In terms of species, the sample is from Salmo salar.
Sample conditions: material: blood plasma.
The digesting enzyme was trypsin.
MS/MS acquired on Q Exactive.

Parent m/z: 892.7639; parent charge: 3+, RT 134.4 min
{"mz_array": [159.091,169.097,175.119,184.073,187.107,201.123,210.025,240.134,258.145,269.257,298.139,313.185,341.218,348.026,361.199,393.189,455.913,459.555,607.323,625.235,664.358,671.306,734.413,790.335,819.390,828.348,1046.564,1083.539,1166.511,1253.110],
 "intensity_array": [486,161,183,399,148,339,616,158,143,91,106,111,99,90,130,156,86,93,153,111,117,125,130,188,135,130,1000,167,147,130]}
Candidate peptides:
1. [Formyl]-GGLHITPDMSEVSFMPSAGIEFVAR (very weak, 35%)
2. none of these (moderate, 65%)
Neutral mass: 2675.270 Da
Annotated peaks: 1046.564 is y10, 175.119 is y1, 393.189 is b4, 607.323 is b6, 1166.511 is b11, 819.390 is b8, 734.413 is y6